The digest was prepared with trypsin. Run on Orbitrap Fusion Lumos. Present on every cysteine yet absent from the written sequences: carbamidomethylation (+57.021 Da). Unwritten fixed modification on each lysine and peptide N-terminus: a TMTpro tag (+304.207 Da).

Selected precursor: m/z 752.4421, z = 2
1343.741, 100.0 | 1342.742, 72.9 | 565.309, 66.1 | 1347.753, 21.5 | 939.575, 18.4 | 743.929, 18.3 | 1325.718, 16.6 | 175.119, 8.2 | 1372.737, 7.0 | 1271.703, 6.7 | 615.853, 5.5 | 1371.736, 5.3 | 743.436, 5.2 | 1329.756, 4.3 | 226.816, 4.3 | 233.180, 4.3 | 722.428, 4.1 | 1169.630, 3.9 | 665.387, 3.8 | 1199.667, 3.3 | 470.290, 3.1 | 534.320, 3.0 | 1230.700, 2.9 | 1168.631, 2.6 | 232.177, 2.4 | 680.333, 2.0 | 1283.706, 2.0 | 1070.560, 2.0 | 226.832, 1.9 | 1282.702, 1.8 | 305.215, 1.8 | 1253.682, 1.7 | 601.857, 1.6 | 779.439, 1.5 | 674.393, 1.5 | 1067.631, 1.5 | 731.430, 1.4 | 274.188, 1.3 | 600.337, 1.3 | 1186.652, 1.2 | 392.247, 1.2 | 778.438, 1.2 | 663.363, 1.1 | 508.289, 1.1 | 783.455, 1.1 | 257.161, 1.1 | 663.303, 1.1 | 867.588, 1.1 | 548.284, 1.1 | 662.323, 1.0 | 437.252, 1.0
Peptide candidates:
1. SKDGAYVR, 99%
Modified residues: only the fixed ones; Chemical formula: C54[13C]14H112N14[15N]4O19; Measured neutral mass: 1502.870 Da; Stretches of unproven order: none
Matched peaks:
y1	175.119
y2-NH3	257.161
y2	274.188
intact tag	305.215
b1	392.247
y3	437.252
y4	508.289
b5²⁺	534.320
y5-NH3	548.284
y5	565.309
b6²⁺	615.853
y6-H2O	662.323
y6-NH3	663.303
b7²⁺	665.387
y6	680.333
p-H2O²⁺	743.436
p-NH3²⁺	743.929
b3	939.575
b5	1067.631
b6	1230.700
b7	1329.756